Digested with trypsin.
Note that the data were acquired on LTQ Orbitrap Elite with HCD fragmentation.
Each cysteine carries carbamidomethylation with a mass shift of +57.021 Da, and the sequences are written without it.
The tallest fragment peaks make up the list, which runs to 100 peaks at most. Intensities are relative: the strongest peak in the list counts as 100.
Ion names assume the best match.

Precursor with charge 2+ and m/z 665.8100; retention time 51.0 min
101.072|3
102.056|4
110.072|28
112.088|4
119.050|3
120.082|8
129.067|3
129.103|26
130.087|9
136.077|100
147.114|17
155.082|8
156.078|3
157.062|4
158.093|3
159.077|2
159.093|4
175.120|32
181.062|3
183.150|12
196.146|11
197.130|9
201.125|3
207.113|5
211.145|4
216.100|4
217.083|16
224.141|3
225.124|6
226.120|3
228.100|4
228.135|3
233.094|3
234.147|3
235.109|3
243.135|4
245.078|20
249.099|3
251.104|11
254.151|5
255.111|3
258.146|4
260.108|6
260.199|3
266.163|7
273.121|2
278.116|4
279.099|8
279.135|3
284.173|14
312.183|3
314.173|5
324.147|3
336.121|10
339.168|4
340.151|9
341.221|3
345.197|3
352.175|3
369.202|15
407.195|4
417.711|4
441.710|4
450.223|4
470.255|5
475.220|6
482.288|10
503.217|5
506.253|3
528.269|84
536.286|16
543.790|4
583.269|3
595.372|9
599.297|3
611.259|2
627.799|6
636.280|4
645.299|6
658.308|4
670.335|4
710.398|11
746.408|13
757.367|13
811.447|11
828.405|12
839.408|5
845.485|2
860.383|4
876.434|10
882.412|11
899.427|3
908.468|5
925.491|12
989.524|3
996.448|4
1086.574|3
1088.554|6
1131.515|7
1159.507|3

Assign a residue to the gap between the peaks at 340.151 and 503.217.
Observed 163.066, residue mass 163.063, matched to tyrosine (Y).

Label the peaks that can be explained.
- 101.072: Q immonium
- 102.056: E immonium
- 110.072: H immonium
- 129.103: y(1)-H2O
- 130.087: y(1)-NH3
- 136.077: Y immonium
- 147.114: y(1)
- 159.093: W immonium
- 197.130: a(2)
- 207.113: b(2)-H2O
- 225.124: b(2)
- 266.163: y(2)-H2O
- 284.173: y(2)
- 340.151: b(3)
- 470.255: y(3)
- 475.220: a(4)
- 503.217: b(4)
- 599.297: y(4)
- 670.335: y(5)
- 757.367: y(6)
- 828.405: y(7)

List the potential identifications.
[Gln->pyro-Glu]-QIDYASAEWHK
Conf.: high
Other possibilities: none close

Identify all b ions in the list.
b2, b3 and b4.

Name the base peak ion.
The peak at m/z 136.077 comes from Y immonium, that is, the immonium ion of tyrosine.

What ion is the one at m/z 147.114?
The ion at m/z 147.114 is y(1), corresponding to the last residue (K), charge 1+.

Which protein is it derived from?
37 kDa cell surface protein (CSP37, P53707), residues 209 to 219 (shared; other genes: 1).